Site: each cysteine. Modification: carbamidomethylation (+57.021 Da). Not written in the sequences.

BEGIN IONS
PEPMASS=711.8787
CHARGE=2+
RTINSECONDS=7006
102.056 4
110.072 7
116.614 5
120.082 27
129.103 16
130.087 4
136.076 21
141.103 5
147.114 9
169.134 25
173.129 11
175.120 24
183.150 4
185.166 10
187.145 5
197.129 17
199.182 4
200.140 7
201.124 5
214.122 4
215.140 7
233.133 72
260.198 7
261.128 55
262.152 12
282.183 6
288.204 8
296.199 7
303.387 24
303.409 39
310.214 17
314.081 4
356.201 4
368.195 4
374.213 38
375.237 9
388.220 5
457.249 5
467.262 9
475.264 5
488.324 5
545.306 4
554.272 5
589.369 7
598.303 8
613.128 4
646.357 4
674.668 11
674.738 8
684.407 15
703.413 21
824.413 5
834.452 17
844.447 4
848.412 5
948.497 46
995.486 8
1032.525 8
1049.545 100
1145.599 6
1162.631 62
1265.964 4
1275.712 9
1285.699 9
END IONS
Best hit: M[+15.9949]LLTNMNTLLSR
Conf.: 99%
PTMs: oxidation on M1 | Elemental formula: C59H107N17O19S2 | Calculated monoisotopic mass: 1421.7371 Da | Precursor mass error: +4.1 ppm | Explained intensity: 61% | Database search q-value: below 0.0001 | Protein match: Heat shock protein 75 kDa, mitochondrial (Trap1, A1Z6L9) | Residues: 675-686 | Residues the ladder does not order: none
Fragment matches:
* 173.129 = int LS-28
* 175.120 = y1
* 187.145 = int LT-28
* 197.129 = b2-64
* 201.124 = int LS
* 215.140 = int LT
* 233.133 = a2
* 261.128 = b2
* 262.152 = y2
* 310.214 = b3-64
* 356.201 = b3-18
* 374.213 = b3
* 375.237 = y3
* 457.249 = b4-18
* 475.264 = b4
* 488.324 = y4
* 589.369 = y5
* 703.413 = y6
* 834.452 = y7
* 948.497 = y8
* 1032.525 = y9-17
* 1049.545 = y9
* 1145.599 = y10-17
* 1162.631 = y10
* 1275.712 = y11

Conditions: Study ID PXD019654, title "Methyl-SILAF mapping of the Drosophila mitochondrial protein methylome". In terms of species, the sample is from Drosophila melanogaster. Proteolytic enzyme: trypsin. The method of fragmentation was HCD.